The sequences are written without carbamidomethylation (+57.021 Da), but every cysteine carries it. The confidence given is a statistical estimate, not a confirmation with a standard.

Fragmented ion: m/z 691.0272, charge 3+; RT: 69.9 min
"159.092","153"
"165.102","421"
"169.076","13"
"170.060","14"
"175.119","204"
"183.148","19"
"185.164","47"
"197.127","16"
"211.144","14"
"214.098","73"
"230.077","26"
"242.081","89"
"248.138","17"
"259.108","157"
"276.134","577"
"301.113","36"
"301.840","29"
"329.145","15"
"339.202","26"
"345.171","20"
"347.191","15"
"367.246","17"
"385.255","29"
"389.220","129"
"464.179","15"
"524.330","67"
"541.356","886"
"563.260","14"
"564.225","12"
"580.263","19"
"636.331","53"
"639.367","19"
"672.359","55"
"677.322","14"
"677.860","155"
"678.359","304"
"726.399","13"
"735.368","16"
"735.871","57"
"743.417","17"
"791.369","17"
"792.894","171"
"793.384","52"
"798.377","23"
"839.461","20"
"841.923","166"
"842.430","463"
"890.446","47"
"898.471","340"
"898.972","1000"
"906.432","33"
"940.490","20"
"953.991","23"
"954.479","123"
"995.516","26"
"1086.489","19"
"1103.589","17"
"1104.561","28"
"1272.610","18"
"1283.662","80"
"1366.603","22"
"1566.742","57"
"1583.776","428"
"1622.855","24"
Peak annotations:
y4: 541.36
b2: 276.13
y13: 1583.78
y15++: 898.47
y1: 175.12
y14++: 841.92
b2-NH3: 259.11
y11++: 677.86
b3: 389.22
y10: 1283.66
y4-NH3: 524.33
y13-NH3: 1566.74
internal NDA: 301.11
internal ND: 230.08
y16-NH3++: 953.99
y7-NH3: 839.46
internal PL-CO: 183.15
y5-NH3: 639.37
y9-NH3: 1103.59
a2: 248.14
internal PLR: 367.25
y6: 743.42
y12++: 735.37
internal NDAY: 464.18
internal VND: 329.15
internal PL: 211.14
y6-NH3: 726.40
First choice: FQLVNDAYYTLSDPLRR
Conf.: very strong
Formula: C94H143N25O28; Error: +3.1 ppm; Matched intensity: 50%; Bonds covered: 9 of 16; Precursor neutral mass: 2070.060 Da; Order taken from the database: F1-Q2, Y8-L11, S12-D13, P14-R16

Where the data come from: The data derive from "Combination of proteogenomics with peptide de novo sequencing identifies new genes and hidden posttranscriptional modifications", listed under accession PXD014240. The origin of the sample is Sordaria macrospora. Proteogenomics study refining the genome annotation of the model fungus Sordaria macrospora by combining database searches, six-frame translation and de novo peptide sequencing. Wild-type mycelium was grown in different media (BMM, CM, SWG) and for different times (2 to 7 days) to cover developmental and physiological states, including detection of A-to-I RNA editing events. The sample: strain: R19027 (wild type); genotype: wild type; genome: PRJNA391581; material: mycelium; time: 7 days; medium: BMM liquid medium; method: trypsin digestion, pH 8. The enzyme used for digestion was trypsin.